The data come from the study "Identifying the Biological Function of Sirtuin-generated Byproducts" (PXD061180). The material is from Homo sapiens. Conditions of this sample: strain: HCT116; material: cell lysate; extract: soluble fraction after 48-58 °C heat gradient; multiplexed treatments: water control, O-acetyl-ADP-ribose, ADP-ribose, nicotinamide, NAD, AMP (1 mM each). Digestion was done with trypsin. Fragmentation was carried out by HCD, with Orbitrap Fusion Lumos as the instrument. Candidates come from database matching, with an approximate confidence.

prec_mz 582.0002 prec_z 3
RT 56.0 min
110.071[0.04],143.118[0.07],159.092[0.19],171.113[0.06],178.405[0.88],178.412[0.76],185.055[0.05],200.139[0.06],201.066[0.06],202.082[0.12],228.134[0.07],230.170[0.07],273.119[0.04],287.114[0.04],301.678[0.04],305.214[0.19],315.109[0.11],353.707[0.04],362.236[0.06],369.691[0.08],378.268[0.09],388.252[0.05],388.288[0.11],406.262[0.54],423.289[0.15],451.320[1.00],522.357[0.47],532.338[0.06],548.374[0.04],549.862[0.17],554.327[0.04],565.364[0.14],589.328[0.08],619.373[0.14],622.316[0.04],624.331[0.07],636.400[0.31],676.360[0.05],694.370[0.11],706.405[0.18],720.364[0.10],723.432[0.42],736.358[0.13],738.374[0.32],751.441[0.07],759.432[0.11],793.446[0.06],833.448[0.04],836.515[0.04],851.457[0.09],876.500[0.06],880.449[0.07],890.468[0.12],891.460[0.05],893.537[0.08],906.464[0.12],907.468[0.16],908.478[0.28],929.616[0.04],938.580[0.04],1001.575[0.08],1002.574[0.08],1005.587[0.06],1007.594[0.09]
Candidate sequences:
#1 (+304.21)-TW(+31.99)NLGLSNAK(+304.21): high, 90%
Calculated monoisotopic mass: 1742.9812 Da
Error: -1.4 ppm
Organism: Homo sapiens
Neutral mass: 1742.979 Da
Order not shown by the fragments: none
Fragment ions: 451.320 (y1); 406.262 (b1); 522.357 (y2); 723.432 (y4); 738.374 (b3); 636.400 (y3); 908.478 (b5); 305.214 (intact tag); 159.092 (imm(W)); 706.405 (y4-NH3); 619.373 (y3-NH3); 202.082 (int. SN); 890.468 (b5-H2O); 720.364 (b3-H2O); 378.268 (a1); 851.457 (b4); 893.537 (y6); 228.134 (int. NL); 143.118 (int. LG-CO); 624.331 (b2); 200.139 (int. NL-CO); 171.113 (int. LG); 891.460 (b5-NH3); 833.448 (b4-H2O); 273.119 (int. SNA); 353.707 (y4-NH3²⁺); 836.515 (y5)